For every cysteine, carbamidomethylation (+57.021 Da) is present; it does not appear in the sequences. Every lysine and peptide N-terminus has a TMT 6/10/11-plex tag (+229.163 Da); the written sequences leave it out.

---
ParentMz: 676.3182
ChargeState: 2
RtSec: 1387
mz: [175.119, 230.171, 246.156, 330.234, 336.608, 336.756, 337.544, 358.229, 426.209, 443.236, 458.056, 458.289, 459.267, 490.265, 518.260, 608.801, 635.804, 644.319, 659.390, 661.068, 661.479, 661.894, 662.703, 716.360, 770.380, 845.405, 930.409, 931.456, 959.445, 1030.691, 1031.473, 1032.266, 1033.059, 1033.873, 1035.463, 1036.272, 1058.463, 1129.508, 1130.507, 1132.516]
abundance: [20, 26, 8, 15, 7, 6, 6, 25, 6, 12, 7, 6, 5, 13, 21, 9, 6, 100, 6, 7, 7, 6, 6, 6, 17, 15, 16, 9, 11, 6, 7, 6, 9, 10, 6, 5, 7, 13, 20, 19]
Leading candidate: QCPTENM(+15.99)AR
Match confidence: near certain
PTMs: oxidation on M7
Molecular formula: C50[13C]4H91N16[15N]O19S2
Calculated monoisotopic mass: 1350.6223 Da
Mass error: -0.3 ppm
Matched intensity: 62%
Backbone bonds with an ion: 7 of 8
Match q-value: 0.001
From protein: U4/U6 small nuclear ribonucleoprotein Prp3 (Prpf3, Q922U1)
Residues: 650-658
Taxon: Mus musculus
Precursor neutral mass: 1350.622 Da
Residues the ladder does not order: P3-T4
Annotated peaks:
* 175.119 = y1
* 246.156 = y2
* 358.229 = b1
* 518.260 = b2
* 716.360 = b4
* 845.405 = b5
* 959.445 = b6
* 443.236 = y4-CH4SO
* 770.380 = y7-CH4SO
* 930.409 = y8-CH4SO
* 330.234 = a1
* 490.265 = a2
* 931.456 = a6
* 644.319 = prec-CH4SO++
* 230.171 = whole tag

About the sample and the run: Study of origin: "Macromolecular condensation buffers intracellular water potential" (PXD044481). Organism(s): Mus musculus. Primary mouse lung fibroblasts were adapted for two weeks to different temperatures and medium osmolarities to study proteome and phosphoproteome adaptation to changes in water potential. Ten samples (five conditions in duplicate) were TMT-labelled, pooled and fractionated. Sample details: material: primary lung fibroblasts; tmt channels: control, hypoosmotic, hyperosmotic, low temperature, high temperature (duplicates) mixed in one run. Proteins were cut into peptides with trypsin. Spectra were recorded on Q Exactive using HCD fragmentation.